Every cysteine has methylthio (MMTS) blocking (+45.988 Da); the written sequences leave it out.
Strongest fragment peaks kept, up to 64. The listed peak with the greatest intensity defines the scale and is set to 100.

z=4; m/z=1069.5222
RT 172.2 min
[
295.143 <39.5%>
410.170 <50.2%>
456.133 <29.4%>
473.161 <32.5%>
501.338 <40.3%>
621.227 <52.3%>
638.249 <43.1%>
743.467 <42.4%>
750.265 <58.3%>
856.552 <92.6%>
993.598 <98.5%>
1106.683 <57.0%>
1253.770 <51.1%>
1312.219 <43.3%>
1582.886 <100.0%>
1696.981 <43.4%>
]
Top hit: FFDNNEYSEEYDVSKEELQNVISNQFIHLLEAAIVK
Certainty: 0.90
Other possibilities: none in contention
Elemental formula: C193H288N46O64 | Cleavages seen: 11 of 35 | Protein match: DNA-directed RNA polymerase I subunit RPA190 (RPA190, P10964) | Location: 1296-1331 | Organism: Saccharomyces cerevisiae | Precursor neutral mass: 4274.060 Da
Annotated peaks: y5 (501.338), y7 (743.467), y8 (856.552), y9 (993.598), y10 (1106.683), y11 (1253.770), y14 (1582.886), y23^2+ (1312.219), b2 (295.143), b3 (410.170), b5 (638.249), b5-NH3 (621.227), b6-NH3 (750.265), internal DNNE (473.161)

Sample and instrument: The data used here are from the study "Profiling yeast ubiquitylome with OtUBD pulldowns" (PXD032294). Derived from Saccharomyces cerevisiae. Experimental condition: material: whole cell lysate, affinity pulldown eluate; medium: YPD; time: mid-exponential phase. The protease used was trypsin. Instrument for these spectra: Q Exactive.